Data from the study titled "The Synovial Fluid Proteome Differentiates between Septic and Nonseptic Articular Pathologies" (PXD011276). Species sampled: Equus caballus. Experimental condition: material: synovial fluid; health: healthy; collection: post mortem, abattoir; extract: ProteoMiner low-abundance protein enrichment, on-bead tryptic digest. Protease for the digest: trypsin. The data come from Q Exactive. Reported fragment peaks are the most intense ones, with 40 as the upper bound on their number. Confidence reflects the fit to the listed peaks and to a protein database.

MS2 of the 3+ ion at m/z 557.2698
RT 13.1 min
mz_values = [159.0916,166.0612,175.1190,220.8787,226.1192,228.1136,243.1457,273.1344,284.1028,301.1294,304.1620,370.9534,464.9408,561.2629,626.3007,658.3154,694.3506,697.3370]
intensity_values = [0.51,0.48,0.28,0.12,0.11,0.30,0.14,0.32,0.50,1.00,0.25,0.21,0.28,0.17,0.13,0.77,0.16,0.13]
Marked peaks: 175.1190 = y1, 304.1620 = y2, 561.2629 = y5, 658.3154 = y6, 301.1294 = b2, 273.1344 = a2, 226.1192 = PGA internal, 243.1457 = KN internal
Possible identities: {"YHPDKNKEPGAEER": "very likely"}
Elemental formula: C71H108N22O25 | Monoisotopic mass: 1668.7856 Da | Bonds covered: 5 of 13 | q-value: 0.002 | Organism: Equus caballus